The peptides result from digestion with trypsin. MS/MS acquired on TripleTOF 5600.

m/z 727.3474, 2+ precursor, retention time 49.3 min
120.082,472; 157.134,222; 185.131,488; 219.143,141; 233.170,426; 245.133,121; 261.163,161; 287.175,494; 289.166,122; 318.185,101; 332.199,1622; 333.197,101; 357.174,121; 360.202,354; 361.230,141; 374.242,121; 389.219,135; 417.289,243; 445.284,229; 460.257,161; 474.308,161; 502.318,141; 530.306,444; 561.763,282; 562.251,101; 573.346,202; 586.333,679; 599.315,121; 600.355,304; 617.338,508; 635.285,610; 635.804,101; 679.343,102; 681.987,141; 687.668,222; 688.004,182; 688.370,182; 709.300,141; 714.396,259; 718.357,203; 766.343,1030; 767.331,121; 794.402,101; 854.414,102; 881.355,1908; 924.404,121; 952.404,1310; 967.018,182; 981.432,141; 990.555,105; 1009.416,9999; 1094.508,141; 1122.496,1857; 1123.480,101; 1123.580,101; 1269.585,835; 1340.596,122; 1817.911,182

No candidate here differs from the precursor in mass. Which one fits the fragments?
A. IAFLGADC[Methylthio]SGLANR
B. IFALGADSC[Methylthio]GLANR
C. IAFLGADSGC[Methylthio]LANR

Answer: A
Matching b and y ions: 22 for A, 19 for B and 19 for C.

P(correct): 99%
Fragment assignments:
y10 1009.416
y8 881.355
y11 1122.496
b3 332.199
y9 952.404
y7 766.343
y12 1269.585
y12²⁺ 635.285
y6 617.338
b2 185.131
immonium F 120.082
y5 530.306
int. FL-CO 233.170
y3 360.202
y11²⁺ 561.763
a4 417.289
b4 445.284
a2 157.134
precursor-H2O²⁺ 718.357
b6 573.346
b7 688.370
int. FL 261.163
a5 474.308
b5 502.318
b10 981.432
b11 1094.508
int. AFLG 389.219
y13 1340.596
y2 289.166
int. LGAD 357.174
y6-H2O 599.315
b9 924.404
int. FLG 318.185
b3 isotope 333.197